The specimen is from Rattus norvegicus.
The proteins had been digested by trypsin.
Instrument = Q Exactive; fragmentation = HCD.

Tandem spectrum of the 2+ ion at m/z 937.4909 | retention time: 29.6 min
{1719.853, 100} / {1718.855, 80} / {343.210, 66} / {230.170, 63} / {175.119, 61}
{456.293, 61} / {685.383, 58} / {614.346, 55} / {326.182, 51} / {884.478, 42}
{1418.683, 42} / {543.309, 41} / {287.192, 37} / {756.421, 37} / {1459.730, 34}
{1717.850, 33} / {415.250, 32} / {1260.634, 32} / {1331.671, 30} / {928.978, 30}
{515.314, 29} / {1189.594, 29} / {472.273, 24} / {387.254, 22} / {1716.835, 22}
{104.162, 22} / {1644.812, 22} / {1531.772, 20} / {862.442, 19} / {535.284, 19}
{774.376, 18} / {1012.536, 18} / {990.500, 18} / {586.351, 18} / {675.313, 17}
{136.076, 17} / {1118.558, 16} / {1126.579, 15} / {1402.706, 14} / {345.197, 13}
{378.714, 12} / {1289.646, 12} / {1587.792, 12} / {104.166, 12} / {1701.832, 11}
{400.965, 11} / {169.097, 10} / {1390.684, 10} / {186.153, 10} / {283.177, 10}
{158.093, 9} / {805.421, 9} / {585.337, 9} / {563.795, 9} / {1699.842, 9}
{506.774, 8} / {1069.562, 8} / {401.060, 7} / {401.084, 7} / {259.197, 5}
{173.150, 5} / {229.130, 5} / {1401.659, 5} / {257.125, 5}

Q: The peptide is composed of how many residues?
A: 17 amino acid residues.

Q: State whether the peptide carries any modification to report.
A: Yes, the peptide is modified: a TMT 6/10/11-plex tag on the N-terminus.

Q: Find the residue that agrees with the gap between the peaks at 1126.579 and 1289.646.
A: Measured gap 163.067 versus residue mass 163.063: a match to tyrosine (Y).

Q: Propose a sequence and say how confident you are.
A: [TMT6plex]-GQGAAAAQQGGYEIPAR [0.99]

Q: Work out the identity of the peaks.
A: 175.119: y1 | 343.210: y3 | 456.293: y4 | 585.337: y5 | 805.421: y7 | 862.442: y8 | 990.500: y9 | 1118.558: y10 | 1189.594: y11 | 1260.634: y12 | 1331.671: y13 | 1402.706: y14 | 1459.730: y15 | 1587.792: y16 | 287.192: b1 | 415.250: b2 | 472.273: b3 | 543.309: b4 | 614.346: b5 | 685.383: b6 | 756.421: b7 | 884.478: b8 | 1012.536: b9 | 1069.562: b10 | 1126.579: b11 | 1289.646: b12 | 1418.683: b13 | 1531.772: b14 | 158.093: y1-NH3 | 229.130: y2-NH3 | 326.182: y3-NH3 | 1401.659: b13-NH3 | 259.197: a1 | 387.254: a2 | 515.314: a4 | 586.351: a5 | 1390.684: a13 | 928.978: prec-NH3^2+ | 169.097: int PA | 257.125: int QQ | 136.076: imm(Y) | 230.170: tag ion

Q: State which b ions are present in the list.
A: b1, b2, b3, b4, b5, b6, b7, b8, b9, b10, b11, b12, b13 and b14.

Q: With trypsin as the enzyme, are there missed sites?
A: No site was missed.

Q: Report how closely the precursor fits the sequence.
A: We calculate m/z 937.4895, so the error is +1.5 ppm.